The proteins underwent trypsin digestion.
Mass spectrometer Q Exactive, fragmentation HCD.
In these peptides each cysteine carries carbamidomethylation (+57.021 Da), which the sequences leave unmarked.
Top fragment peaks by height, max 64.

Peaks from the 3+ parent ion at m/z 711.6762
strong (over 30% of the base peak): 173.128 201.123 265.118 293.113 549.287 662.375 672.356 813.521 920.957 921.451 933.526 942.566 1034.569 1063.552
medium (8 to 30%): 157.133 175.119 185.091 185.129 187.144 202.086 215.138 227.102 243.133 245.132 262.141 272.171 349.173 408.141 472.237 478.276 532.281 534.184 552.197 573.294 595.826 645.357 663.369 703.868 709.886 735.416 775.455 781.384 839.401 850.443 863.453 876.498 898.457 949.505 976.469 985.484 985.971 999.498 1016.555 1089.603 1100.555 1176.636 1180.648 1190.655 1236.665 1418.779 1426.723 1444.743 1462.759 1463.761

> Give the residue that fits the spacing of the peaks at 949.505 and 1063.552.
That is a gap of 114.047, so it matches asparagine (N) (residue mass 114.043).

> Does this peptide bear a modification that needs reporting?
Yes. To be listed: deamidation on N3.

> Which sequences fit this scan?
YEN(+0.98)GSYELINVDKEGFVR 99%

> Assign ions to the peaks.
175.119: y1
478.276: y4
735.416: y6
850.443: y7
949.505: y8
1063.552: y9
532.281: y9^2+
1176.636: y10
645.357: y11^2+
1418.779: y12
709.886: y12^2+
863.453: y15^2+
920.957: y16^2+
985.484: y17^2+
293.113: b2
408.141: b3
552.197: b5
976.469: y17-H2O^2+
534.184: b5-H2O
265.118: a2
472.237: internal VDKE
921.451: y16^2+ isotope

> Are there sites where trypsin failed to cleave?
It contains 1, located after K13.

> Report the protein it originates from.
Uncharacterized lipoprotein aq_1262 (aq_1262, O67301), residues 157 to 174.